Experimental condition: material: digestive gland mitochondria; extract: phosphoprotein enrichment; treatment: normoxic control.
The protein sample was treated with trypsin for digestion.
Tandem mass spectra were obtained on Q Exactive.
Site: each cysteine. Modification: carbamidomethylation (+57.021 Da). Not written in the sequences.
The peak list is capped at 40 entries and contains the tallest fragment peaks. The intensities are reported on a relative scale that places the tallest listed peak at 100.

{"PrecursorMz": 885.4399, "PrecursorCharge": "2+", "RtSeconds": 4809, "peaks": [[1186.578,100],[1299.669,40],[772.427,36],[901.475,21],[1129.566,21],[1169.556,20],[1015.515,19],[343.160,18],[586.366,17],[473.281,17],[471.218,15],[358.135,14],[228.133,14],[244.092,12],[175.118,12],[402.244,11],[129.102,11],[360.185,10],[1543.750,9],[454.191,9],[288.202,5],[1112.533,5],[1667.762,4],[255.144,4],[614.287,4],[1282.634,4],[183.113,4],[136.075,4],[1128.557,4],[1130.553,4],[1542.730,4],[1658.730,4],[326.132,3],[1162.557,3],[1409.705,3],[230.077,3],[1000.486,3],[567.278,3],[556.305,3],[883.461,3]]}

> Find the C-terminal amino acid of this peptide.
Arginine (R)

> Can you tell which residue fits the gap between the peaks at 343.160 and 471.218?
The residue matching the gap of 128.058 is glutamine (Q), residue mass 128.059.

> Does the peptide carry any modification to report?
No.

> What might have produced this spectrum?
LNDQLGNNEGELANLR - 99%

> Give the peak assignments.
175.118,y1
228.133,b2
230.077,internal ND
244.092,internal DQ
288.202,y2
326.132,b3-NH3
343.160,b3
358.135,internal NDQ
402.244,y3
454.191,b4-NH3
471.218,b4
473.281,y4
567.278,b5-NH3
586.366,y5
772.427,y7
883.461,y8-H2O
901.475,y8
1015.515,y9
1112.533,y10-NH3
1129.566,y10
1169.556,y11-NH3
1186.578,y11
1282.634,y12-NH3
1299.669,y12
1409.705,y13-H2O
1542.730,y14

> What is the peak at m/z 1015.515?
m/z 1015.515: y9, the last 9 residues (NEGELANLR), charge 1+.